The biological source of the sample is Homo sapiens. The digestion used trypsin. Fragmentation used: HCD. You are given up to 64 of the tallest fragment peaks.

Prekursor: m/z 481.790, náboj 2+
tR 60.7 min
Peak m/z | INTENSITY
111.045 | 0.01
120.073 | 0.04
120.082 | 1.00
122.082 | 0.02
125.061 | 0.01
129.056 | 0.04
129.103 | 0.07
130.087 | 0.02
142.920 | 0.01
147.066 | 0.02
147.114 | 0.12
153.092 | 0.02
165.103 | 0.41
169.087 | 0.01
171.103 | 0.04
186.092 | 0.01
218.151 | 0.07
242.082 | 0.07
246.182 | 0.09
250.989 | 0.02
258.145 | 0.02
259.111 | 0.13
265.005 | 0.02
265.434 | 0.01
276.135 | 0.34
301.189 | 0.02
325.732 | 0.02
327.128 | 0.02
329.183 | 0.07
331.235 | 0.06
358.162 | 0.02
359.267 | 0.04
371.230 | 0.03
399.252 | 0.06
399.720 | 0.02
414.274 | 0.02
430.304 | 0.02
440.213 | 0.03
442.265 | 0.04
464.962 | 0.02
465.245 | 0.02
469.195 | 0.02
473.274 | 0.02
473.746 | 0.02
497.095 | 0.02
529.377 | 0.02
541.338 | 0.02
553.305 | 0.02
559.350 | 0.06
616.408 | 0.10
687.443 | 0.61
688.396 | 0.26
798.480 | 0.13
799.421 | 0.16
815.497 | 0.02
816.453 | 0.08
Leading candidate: FQKEVLAK
Est. probability: 0.99
Modified residues: none | Intensity explained: 59% | Protein's organism: Homo sapiens | Precursor neutral mass: 961.565 Da
Assignments: 120.082 = immonium F | 129.103 = y1-H2O | 130.087 = y1-NH3 | 147.114 = y1 | 218.151 = y2 | 258.145 = internal-KE | 259.111 = b2-NH3 | 276.135 = b2 | 331.235 = y3 | 399.252 = y7-H2O++ | 430.304 = y4 | 473.274 = p-NH3++ | 541.338 = y5-H2O | 559.350 = y5 | 687.443 = y6 | 798.480 = y7-NH3 | 815.497 = y7